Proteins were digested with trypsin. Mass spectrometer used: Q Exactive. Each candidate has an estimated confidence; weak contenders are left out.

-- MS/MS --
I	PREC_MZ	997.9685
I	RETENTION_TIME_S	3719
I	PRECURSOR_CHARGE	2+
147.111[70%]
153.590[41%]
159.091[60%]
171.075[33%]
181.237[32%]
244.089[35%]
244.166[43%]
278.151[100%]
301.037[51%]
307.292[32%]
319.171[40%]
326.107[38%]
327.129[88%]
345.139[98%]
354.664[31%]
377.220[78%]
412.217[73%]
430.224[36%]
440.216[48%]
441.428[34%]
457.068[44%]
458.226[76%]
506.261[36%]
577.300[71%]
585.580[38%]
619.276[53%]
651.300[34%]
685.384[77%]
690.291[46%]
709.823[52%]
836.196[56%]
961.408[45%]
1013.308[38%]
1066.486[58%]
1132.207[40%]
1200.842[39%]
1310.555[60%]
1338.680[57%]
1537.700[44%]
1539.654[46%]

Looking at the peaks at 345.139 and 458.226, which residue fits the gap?
Observed difference: 113.087. Matching residue: leucine or isoleucine (L/I). Residue mass: 113.084.

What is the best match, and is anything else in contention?
AGDTLKVEDSTWDAEVMK
Match probability: 99%

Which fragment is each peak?
278.151: y2, 345.139: b4, 327.129: b4-H2O, 377.220: y3, 685.384: b7, 458.226: b5, 577.300: y5, 147.111: y1, 159.091: Imm-W, 1310.555: y11, 1066.486: y9, 709.823: b13 2+, 440.216: b5-H2O, 1537.700: y13, 430.224: a5, 506.261: y4, 244.089: b3

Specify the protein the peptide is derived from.
Thioredoxin (trxA, A0A0K2GBA9), residues 19 to 36.

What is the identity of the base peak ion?
That peak, m/z 278.151, is y2: the last 2 residues (MK), charge 1+.

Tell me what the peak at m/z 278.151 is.
That's y2 at m/z 278.151, in other words the last 2 residues (MK), charge 1+.

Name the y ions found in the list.
y1, y2, y3, y4, y5, y9, y11 and y13.